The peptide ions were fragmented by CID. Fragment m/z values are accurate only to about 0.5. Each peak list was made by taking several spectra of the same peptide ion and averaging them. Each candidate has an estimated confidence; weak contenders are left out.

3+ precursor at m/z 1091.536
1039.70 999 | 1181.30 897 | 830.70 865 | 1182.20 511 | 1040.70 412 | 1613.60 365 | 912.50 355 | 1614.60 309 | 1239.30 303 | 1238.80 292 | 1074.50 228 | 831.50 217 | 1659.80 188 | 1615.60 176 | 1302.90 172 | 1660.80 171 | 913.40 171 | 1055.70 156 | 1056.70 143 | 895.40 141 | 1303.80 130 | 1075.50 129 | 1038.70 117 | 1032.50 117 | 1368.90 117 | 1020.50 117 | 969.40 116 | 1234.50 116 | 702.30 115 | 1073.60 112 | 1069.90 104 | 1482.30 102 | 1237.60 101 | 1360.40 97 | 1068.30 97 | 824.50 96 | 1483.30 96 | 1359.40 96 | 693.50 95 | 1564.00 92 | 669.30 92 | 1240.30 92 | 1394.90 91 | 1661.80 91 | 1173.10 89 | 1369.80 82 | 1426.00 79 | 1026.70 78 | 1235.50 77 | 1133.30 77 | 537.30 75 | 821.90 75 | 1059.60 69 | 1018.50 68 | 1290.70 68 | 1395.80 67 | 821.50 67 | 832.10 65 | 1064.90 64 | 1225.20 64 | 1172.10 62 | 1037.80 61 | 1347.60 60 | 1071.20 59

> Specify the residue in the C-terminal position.
It is lysine (K).

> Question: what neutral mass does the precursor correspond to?
3271.586 Da, found by subtracting 1.00728 from the m/z and multiplying the difference by 3.

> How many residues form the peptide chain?
31 residues.

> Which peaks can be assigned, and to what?
y_4 = 537.30 | y_7 +MGV = 824.50 | y_8 +A = 895.40 | y_9 +H = 1032.50 | y_11 +TT = 1234.50 | y_12 +L = 1347.60 | y_15 +PSQ = 1659.80 | y_15++ = 830.70 | y_18++ +C[+57.0215]TD = 1018.50 | y_19++ +V = 1068.30 | y_21++ +PE = 1181.30 | y_22++ +D = 1238.80 | y_23++ +K = 1302.90 | y_24++ +L = 1359.40 | y_25++ +A = 1394.90 | b_8 = 669.30 | b_10 +KD = 912.50 | b_13 +PEV = 1237.60 | b_16 +C[+57.0215]TD = 1613.60 | b_24++ = 1225.20 | b_25++ +M = 1290.70 | b_27++ +GV = 1368.90 | b_29++ +NI = 1482.30 | b_30++ +Y = 1564.00 | y_15-H2O++ = 821.50 | y_21-H2O++ = 1172.10 | b_10 iso1 = 913.40 | y_11 iso1 = 1235.50 | b_16 iso1 = 1614.60 | y_15 iso1 = 1660.80

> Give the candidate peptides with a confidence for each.
1. GGVAAEALKDPEVC[+57.0215]TDPSQLTTHAMGVNIYK (confident)

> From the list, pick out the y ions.
y4, y7, y8, y9, y11, y12, y15, y18, y19, y21, y22, y23, y24 and y25.

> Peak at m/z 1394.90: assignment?
At m/z 1394.90: y_25++, corresponding to the last 25 residues (ALKDPEVCTDPSQLTTHAMGVNIYK), charge 2+.